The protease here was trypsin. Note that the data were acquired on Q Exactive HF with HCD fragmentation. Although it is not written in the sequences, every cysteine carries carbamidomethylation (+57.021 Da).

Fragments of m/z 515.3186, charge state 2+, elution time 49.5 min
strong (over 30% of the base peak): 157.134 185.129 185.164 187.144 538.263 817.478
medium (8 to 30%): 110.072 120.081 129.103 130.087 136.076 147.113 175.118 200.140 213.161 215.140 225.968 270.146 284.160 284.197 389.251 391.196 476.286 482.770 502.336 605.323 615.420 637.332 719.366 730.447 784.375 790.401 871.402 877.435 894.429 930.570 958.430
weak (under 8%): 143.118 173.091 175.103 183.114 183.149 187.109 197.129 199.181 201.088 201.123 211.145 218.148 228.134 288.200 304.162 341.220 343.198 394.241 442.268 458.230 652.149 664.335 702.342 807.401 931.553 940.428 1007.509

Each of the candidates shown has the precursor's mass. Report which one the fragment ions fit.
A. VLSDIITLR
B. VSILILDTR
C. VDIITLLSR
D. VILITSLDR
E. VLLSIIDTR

A
In terms of matched b and y ions, the counts are 9 for A, 5 for B, 2 for C, 4 for D and 5 for E.

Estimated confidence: 99%
Fragment matches:
| m/z | ion |
|---|---|
| 175.118 | y1 |
| 185.164 | a2 |
| 213.161 | b2 |
| 288.200 | y2 |
| 389.251 | y3 |
| 502.336 | y4 |
| 615.420 | y5 |
| 730.447 | y6 |
| 817.478 | y7 |
| 930.570 | y8 |
Probable second peptide in the scan: TLQVLLSANESTLR (3+, m/z 515.63): b2 215.140, b3 343.198, b4 442.268, y4 476.286, y5 605.323, y6 719.366, y7 790.401, y8 877.435